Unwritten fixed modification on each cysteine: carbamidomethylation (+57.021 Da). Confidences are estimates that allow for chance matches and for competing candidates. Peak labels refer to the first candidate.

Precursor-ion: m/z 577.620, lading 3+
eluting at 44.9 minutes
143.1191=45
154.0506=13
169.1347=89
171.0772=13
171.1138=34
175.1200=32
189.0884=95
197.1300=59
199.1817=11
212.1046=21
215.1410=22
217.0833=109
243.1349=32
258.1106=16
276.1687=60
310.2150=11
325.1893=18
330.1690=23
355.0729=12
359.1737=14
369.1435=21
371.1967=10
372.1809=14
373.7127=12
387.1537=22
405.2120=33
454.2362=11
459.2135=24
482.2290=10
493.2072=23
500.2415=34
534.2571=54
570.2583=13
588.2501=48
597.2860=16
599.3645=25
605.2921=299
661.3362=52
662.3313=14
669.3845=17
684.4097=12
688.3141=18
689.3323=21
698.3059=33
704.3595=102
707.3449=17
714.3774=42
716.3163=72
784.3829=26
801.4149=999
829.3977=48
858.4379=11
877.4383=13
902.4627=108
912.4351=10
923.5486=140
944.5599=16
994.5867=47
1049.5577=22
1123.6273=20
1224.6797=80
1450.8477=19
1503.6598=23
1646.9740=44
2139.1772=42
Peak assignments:
| m/z | ion |
|---|---|
| 175.12 | y1 +R |
| 276.17 | y2 +T |
| 405.21 | y3 +E |
| 534.26 | y4 +E |
| 605.29 | y5 +A |
| 704.36 | y6 +V |
| 801.41 | y7 +P |
| 902.46 | y8 +T |
| 217.08 | b2 +SE |
| 330.17 | b3 +L |
| 459.21 | b4 +E |
| 588.25 | b5 +E |
| 716.32 | b6 +Q |
| 829.40 | b7 +L |
| 784.38 | y7-17 |
| 698.31 | b6-18 |
| 912.44 | b8-18 |
| 189.09 | a2 |
| 688.31 | a6 |
| 143.12 | internal VA-28 |
| 169.13 | internal PV-28 |
| 171.11 | internal VA |
| 197.13 | internal PV |
| 215.14 | internal LT |
| 243.13 | internal EL |
| 258.11 | internal EQ |
| 369.14 | internal EEQ-18 |
| 371.20 | internal EQL |
| 372.18 | internal ELE |
| 387.15 | internal EEQ |
| 500.24 | internal LEEQ |
Best hit: SELEEQLTPVAEETR
Est. probability: 99%
Explained intensity: 75%
Bond coverage: 13 of 14
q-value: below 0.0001
Source protein: Apolipoprotein E (APOE, P02649)
Protein positions: 94-108
Organism: Homo sapiens
Measured neutral mass: 1729.838 Da

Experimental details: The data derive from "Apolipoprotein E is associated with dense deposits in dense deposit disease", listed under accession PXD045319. The sample was prepared from Homo sapiens. Experimental condition: material: laser-microdissected glomeruli (FFPE kidney biopsy); clinical group: C3 glomerulonephritis. The digesting enzyme was trypsin.